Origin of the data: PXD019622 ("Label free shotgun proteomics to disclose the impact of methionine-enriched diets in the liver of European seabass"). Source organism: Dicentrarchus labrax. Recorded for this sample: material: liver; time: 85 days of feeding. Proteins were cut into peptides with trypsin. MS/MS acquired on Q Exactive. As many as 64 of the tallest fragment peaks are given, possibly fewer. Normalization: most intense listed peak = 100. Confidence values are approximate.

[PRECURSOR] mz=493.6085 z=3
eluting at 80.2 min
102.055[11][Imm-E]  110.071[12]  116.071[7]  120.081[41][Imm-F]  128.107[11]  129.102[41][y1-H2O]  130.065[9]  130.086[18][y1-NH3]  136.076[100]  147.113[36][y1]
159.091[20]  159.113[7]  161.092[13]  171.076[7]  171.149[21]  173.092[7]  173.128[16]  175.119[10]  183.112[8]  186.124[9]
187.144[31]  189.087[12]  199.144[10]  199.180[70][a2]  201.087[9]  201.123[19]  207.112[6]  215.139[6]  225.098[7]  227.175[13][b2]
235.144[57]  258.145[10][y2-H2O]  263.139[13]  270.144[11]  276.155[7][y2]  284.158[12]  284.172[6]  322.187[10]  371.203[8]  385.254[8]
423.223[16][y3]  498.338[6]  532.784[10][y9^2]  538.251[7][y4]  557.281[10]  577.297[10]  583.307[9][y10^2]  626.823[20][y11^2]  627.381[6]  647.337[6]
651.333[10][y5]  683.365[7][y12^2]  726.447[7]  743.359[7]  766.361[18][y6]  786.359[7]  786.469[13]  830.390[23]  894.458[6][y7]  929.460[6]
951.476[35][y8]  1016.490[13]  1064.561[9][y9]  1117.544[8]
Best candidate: LLSTIGKDLDFEK (confident)
Mods: none | Chemical formula: C67H111N15O22 | Theoretical neutral mass: 1477.8028 Da | Explained intensity: 39%